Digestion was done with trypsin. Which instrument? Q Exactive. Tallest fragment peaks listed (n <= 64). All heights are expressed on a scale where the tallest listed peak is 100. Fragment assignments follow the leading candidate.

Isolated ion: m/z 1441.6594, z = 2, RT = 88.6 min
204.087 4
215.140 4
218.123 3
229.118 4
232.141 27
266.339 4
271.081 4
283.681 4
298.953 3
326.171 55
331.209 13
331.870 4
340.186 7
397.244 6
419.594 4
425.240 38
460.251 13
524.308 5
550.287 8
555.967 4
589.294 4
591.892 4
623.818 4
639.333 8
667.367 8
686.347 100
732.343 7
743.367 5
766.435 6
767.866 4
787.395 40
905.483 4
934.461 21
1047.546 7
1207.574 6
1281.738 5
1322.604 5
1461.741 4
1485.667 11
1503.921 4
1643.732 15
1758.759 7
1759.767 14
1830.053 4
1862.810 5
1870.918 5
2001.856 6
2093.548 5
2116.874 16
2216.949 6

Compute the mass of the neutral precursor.
With 1.00728 as the proton mass, (m/z − 1.00728) × 2 = 2881.304 Da.

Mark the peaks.
a2 215.140, internal-VE 229.118, y2 232.141, internal-PVE 326.171, y3 331.209, b3 340.186, internal-PVEV 425.240, y4 460.251, internal-PVEVV 524.308, b5-H2O 550.287, y5 589.294, internal-PVEVVD 639.333, b6 667.367, y6 686.347, b7 766.435, y7 787.395, y8 934.461, y9 1047.546, y10 1207.574, y11 1322.604, y12 1485.667, y14 1643.732, y15 1758.759, y15 M+1 1759.767, y17 2001.856, y18 2116.874

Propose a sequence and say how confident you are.
EIPVEVVDNEDGTYDC[Carbamidomethyl]LFTPEEVGR - near certain